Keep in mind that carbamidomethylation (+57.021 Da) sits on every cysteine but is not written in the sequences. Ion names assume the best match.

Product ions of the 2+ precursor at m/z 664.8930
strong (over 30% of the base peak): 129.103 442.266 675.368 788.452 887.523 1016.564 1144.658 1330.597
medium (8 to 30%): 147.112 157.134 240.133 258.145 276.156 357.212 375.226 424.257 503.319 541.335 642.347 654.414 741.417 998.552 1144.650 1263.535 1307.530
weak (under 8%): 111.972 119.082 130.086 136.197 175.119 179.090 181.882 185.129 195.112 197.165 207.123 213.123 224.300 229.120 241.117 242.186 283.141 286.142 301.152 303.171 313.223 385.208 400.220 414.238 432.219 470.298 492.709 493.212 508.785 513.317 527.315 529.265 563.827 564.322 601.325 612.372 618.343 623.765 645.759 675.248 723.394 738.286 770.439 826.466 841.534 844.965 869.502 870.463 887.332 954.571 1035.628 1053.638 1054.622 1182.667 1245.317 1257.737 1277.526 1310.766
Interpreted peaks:
mz,ion
129.103,y1-H2O
130.086,y1-NH3
147.112,y1
157.134,a2
185.129,b2
229.120,internal EV
242.186,internal LK
258.145,y2-H2O
276.156,y2
286.142,internal LGD
301.152,internal GDK
313.223,b3
357.212,y3-H2O
375.226,y3
385.208,internal VLGD
400.220,internal GDKV
414.238,internal LGDK
424.257,b4-H2O
442.266,b4
470.298,internal LKEV
503.319,y4
508.785,y9^2
527.315,b10^2
541.335,b5
563.827,y10-H2O^2
564.322,y10-NH3^2
601.325,y5-NH3
618.343,y5
654.414,b6
675.368,y6
770.439,y7-H2O
788.452,y7
826.466,b8
869.502,y8-H2O
887.523,y8
954.571,b9
998.552,y9-H2O
1016.564,y9
1035.628,b10-H2O
1053.638,b10
1144.658,y10
1182.667,b11
1257.737,y11
Best candidate: ALKEVLGDKVEK, 99%
Modified residues: none
Precursor error: +0.2 ppm
Share of listed intensity explained: 76%
Bond coverage: 11 of 11
Measured neutral mass: 1327.771 Da

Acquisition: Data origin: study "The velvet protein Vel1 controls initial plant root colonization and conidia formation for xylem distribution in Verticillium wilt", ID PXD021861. This one is from Verticillium dahliae JR2. The sample: strain: JR2; material: mycelium; medium: potato dextrose medium; time: 72 h growth; extract: GFP-Trap affinity pull-down. For digestion, trypsin was used. Instrument | Q Exactive HF. Charge deconvolution was applied to those fragments whose charge was readable.